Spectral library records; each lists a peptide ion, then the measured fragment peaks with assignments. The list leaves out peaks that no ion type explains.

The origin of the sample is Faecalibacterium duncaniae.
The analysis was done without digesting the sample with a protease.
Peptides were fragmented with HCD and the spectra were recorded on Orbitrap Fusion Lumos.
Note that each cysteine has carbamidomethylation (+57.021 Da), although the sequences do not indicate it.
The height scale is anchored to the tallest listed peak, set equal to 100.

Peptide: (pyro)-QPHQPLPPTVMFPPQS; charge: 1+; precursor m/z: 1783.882
110.0713  5.3 <imm. H>; 195.1131  2.9 <int PP>; 211.1443  3.7 <int PL>; 217.1339  3.1 <int FP-CO>; 226.1190  3.5 <int QP>; 245.1286  3.7 <int FP>; 266.1254  11.5 <int HQ>; 278.1505  5.3 <int PPT-H2O>; 296.1611  6.4 <int PPT>; 318.1576  2.7 <a3>;
323.1725  2.2 <int PPQ>; 331.1620  10.2 <y3>; 339.2034  3.4 <int QPL>; 346.1517  19.9 <b3>; 363.1784  20.0 <int PHQ>; 395.2296  15.7 <int PPTV>; 428.2148  86.3 <y4>; 446.2153  16.8 <a4>; 474.2105  100.0 <b4>; 476.2629  6.1 <int HQPL>;
526.2705  24.0 <int PPTVM>; 543.2682  4.5 <a5>; 571.2639  20.5 <b5>; 575.2820  5.9 <y5>; 605.3677  3.6 <int PLPPTV>; 656.3519  34.1 <a6>; 673.3391  44.6 <int PPTVMF>; 684.3477  99.6 <b6>; 781.4000  4.9 <b7>; 961.4908  3.5 <b9-H2O>;
979.4995  3.5 <b9>; 980.5111  3.8 <b9 13C>; 1060.5549  3.0 <b10-H2O>; 1078.5688  4.8 <b10>; 1100.5464  45.6 <y10>; 1209.6093  9.2 <b11>; 1310.6791  2.9 <y12>; 1328.6813  5.8 <a12>; 1339.6598  3.7 <b12-NH3>; 1356.6774  11.2 <b12>
ID confidence: 0.99